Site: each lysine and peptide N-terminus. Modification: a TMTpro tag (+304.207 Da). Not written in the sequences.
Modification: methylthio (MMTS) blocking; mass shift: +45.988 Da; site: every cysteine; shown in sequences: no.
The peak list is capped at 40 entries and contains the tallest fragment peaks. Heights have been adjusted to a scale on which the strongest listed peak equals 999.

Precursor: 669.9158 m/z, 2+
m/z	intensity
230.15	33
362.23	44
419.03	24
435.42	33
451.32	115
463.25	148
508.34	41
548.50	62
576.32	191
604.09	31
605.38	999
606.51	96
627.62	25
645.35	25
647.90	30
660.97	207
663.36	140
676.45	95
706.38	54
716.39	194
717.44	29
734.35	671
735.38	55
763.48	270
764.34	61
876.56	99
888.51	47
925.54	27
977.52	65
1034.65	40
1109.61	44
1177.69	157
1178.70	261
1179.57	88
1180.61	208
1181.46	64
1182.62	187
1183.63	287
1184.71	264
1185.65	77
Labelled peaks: 451.32 is y1 +K, 508.34 is y2 +G, 605.38 is y3 +P, 676.45 is y4 +A, 763.48 is y5 +S, 876.56 is y6 +I, 977.52 is y7 +T, 362.23 is b1 +G, 463.25 is b2 +T, 576.32 is b3 +I, 663.36 is b4 +S, 734.35 is b5 +A, 888.51 is b7 +PG, 645.35 is b4-H2O, 716.39 is b5-H2O, 435.42 is a2, 548.50 is a3, 706.38 is a5, 660.97 is precursor-H2O++, 606.51 is y3 isotope, 735.38 is b5 isotope, 764.34 is y5 isotope
Proposed sequence: GTISAPGK
Estimated probability: 0.99
Other contenders: none in contention
PTMs: only the fixed ones
Precursor error: +0.5 ppm
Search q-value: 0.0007
Protein match: Treacle protein (TCOF1, Q13428)
Species: Homo sapiens

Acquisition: The sample was taken from Homo sapiens. Experimental condition: strain: neuroblastoma cell line expressing inducible ALK-BirA*; material: cells; extract: streptavidin pull-down of biotinylated proteins. The protein sample was treated with trypsin for digestion. Fragmentation was carried out by CID, with Orbitrap Fusion Lumos as the instrument. Fragment tolerance: 0.5 m/z.